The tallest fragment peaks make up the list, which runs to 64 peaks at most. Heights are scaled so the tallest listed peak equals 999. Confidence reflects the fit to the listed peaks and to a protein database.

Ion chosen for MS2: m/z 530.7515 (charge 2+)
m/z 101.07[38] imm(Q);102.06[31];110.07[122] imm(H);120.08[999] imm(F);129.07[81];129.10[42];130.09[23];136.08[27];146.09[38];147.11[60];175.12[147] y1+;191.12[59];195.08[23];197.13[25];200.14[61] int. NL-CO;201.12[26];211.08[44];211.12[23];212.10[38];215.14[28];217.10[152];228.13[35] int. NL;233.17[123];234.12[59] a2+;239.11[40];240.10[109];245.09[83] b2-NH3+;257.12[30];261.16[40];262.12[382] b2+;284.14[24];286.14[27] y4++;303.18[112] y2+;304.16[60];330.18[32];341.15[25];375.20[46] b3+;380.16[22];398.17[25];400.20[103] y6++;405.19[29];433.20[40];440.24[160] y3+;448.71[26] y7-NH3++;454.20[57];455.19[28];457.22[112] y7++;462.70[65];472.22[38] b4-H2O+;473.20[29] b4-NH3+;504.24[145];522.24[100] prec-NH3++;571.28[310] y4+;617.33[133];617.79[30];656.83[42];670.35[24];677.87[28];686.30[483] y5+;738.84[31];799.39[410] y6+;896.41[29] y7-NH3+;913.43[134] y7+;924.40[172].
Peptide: FNLDMHQR
Match probability: 0.90
Modifications: none
Chemical formula: C45H69N15O13S
Calculated mass: 1059.4920 Da
Matched intensity: 66%
Measured neutral mass: 1059.488 Da
Order taken from the database: none

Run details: Species of origin: Homo sapiens. Conditions of this sample: strain: U2OS; material: cells; method: Q Exactive HF; fraction: F3. Proteolysis was carried out with trypsin. Peptide fragmentation: HCD.